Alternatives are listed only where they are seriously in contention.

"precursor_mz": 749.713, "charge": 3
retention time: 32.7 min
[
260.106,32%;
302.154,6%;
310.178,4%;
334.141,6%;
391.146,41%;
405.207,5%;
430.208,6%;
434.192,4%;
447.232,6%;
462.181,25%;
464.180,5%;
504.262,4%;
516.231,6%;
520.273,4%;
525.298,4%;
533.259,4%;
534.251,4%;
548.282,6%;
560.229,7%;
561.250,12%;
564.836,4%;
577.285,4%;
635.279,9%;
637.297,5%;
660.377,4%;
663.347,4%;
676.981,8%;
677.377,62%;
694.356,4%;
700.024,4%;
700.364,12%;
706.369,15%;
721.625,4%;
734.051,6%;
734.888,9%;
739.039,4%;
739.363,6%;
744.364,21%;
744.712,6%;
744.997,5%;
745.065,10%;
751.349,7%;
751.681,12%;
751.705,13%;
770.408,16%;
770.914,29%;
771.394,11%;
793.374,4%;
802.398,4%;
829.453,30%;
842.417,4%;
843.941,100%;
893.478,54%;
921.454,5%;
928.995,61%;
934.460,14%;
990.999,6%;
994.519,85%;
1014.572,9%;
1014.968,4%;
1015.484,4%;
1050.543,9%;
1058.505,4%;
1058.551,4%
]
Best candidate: MQMAVFADPEIGKPAITHYK [very strong, 99%]
Modified residues: none
Calculated monoisotopic mass: 2246.1228 Da
Explained intensity: 70%
Backbone bonds with an ion: 13 of 19
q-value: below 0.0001
Order taken from the database: P9-I11, G12-K13, P14-I16, Y19-K20
Matched peaks: [(260.106, "b(2)"), (302.154, "internal MAV"), (310.178, "y(2)"), (334.141, "internal FAD"), (391.146, "b(3)"), (430.208, "y(3)-NH3"), (447.232, "y(3)"), (462.181, "b(4)"), (525.298, "internal PEIGK"), (533.259, "a(5)"), (548.282, "y(4)"), (561.250, "b(5)"), (663.347, "y(18)+++"), (677.377, "y(12)++"), (734.888, "y(13)++"), (770.408, "y(14)++"), (770.914, "y(14)++ iso1"), (829.453, "y(7)"), (843.941, "y(15)++"), (893.478, "y(16)++"), (928.995, "y(17)++"), (994.519, "y(18)++"), (1014.572, "y(9)"), (1058.551, "y(19)++")]

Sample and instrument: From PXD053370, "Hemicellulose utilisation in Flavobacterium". The sample comes from Flavobacterium sp. F52. Whole-cell proteomics of Flavobacterium strains grown on xyloglucan versus glucose as sole carbon source to identify the machinery for xyloglucan utilisation. Triplicate cultures were compared by label-free quantification, revealing an induced polysaccharide utilisation locus (XyGUL). Sample details: strain: DSM2064 (UW101); material: whole cells; medium: minimal A medium with xyloglucan. The proteins were cleaved with trypsin. Acquired on Orbitrap Fusion.